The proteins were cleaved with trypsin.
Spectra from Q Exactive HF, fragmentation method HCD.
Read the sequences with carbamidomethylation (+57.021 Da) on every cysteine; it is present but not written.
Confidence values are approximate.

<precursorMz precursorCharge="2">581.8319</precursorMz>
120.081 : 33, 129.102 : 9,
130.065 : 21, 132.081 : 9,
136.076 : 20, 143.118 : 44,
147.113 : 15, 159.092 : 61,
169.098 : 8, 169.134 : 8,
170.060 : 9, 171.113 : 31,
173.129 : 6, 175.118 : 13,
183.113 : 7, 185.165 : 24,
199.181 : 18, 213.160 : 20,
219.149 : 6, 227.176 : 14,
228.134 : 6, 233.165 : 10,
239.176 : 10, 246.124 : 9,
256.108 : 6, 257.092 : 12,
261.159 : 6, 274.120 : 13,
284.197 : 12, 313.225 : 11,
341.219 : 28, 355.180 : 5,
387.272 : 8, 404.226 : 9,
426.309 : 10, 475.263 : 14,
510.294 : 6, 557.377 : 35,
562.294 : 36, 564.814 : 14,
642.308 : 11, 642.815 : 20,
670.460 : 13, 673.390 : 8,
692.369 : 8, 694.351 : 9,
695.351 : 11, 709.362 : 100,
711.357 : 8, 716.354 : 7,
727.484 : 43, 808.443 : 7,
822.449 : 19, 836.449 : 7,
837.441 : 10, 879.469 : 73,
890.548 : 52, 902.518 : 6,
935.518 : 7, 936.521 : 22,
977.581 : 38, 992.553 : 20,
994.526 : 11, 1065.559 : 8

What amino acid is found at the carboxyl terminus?
It is arginine (R).

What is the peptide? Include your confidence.
GILGIFSAATGR
Reliability: 99%
Alternative assignments: none

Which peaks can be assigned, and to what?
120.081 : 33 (imm F), 129.102 : 9 (n/a),
130.065 : 21 (n/a), 132.081 : 9 (n/a),
136.076 : 20 (n/a), 143.118 : 44 (a2),
147.113 : 15 (n/a), 159.092 : 61 (n/a),
169.098 : 8 (n/a), 169.134 : 8 (n/a),
170.060 : 9 (n/a), 171.113 : 31 (b2),
173.129 : 6 (n/a), 175.118 : 13 (y1),
183.113 : 7 (n/a), 185.165 : 24 (n/a),
199.181 : 18 (n/a), 213.160 : 20 (n/a),
219.149 : 6 (n/a), 227.176 : 14 (n/a),
228.134 : 6 (n/a), 233.165 : 10 (n/a),
239.176 : 10 (n/a), 246.124 : 9 (n/a),
256.108 : 6 (n/a), 257.092 : 12 (n/a),
261.159 : 6 (n/a), 274.120 : 13 (n/a),
284.197 : 12 (b3), 313.225 : 11 (a4),
341.219 : 28 (b4), 355.180 : 5 (n/a),
387.272 : 8 (n/a), 404.226 : 9 (y4),
426.309 : 10 (n/a), 475.263 : 14 (y5),
510.294 : 6 (n/a), 557.377 : 35 (n/a),
562.294 : 36 (y6), 564.814 : 14 (n/a),
642.308 : 11 (n/a), 642.815 : 20 (n/a),
670.460 : 13 (n/a), 673.390 : 8 (n/a),
692.369 : 8 (n/a), 694.351 : 9 (n/a),
695.351 : 11 (n/a), 709.362 : 100 (y7),
711.357 : 8 (n/a), 716.354 : 7 (n/a),
727.484 : 43 (n/a), 808.443 : 7 (n/a),
822.449 : 19 (y8), 836.449 : 7 (n/a),
837.441 : 10 (n/a), 879.469 : 73 (y9),
890.548 : 52 (n/a), 902.518 : 6 (n/a),
935.518 : 7 (n/a), 936.521 : 22 (n/a),
977.581 : 38 (n/a), 992.553 : 20 (y10),
994.526 : 11 (n/a), 1065.559 : 8 (n/a)

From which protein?
Glutamine-dependent NAD(+) synthetase (F2P81_005026, A0A6A4TFT5), residues 605 to 616 (not unique: other genes encoding it, 1).

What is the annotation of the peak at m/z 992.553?
You are looking at y10 at m/z 992.553, which corresponds to the last 10 residues (LGIFSAATGR), charge 1+.